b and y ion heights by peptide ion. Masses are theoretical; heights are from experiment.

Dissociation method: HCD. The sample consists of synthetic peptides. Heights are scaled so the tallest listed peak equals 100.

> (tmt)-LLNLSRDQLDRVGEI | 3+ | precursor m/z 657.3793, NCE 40
132.102|23 (y1+);343.254|59 (b1+);456.338|45 (b2+);463.803|12 (b6++);521.316|43 (b7++)
570.381|100 (b3+);573.336|62 (y5+);585.346|21 (b8++);641.888|16 (b9++);644.336|7 (y11++)
683.465|31 (b4+);688.362|26 (y6+);699.401|89 (b10++);757.900|17 (y13++);770.497|12 (b5+)
801.446|20 (y7+);814.442|20 (y14++);929.505|30 (y8+);1044.532|20 (y9+)

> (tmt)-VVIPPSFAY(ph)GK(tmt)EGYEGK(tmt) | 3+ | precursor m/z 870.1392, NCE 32
329.239|31 (b1+);376.276|7 (y1+);428.307|53 (b2+);433.297|14 (y2+);541.391|100 (b3+)
562.340|4 (y3+);634.866|2 (y7++);638.444|2 (b4+);663.377|6 (y8++);725.403|3 (y4+)
782.425|9 (y5+);784.892|4 (y9++);820.410|5 (y10++);822.529|2 (b6+);849.475|6 (b11++)
893.945|4 (y11++);911.467|5 (y6+);913.997|5 (b12++);937.461|15 (y12++);1024.039|2 (b14++)
1034.513|92 (y14++);1088.560|4 (b15++);1091.055|8 (y15++);1140.589|6 (y16++);1325.747|1 (y8+)

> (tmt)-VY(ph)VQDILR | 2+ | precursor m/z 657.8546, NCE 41
175.119|100 (y1+);288.203|17 (y2+);329.239|33 (b1+);401.287|93 (y3+);516.314|9 (y4+)
572.268|30 (b2+);644.373|7 (y5+);671.337|21 (b3+);743.441|5 (y6+);799.395|11 (b4+)
914.422|55 (b5+);986.471|6 (y7+);1027.506|6 (b6+)

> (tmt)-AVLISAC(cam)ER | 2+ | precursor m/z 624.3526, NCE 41
175.119|80 (y1+);301.207|80 (b1+);304.162|16 (y2+);400.276|82 (b2+);464.192|7 (y3+)
513.360|100 (b3+);535.229|11 (y4+);622.261|24 (y5+);626.444|45 (b4+);713.476|37 (b5+)
735.345|20 (y6+);784.513|10 (b6+);848.429|27 (y7+);944.544|3 (b7+);947.498|25 (y8+)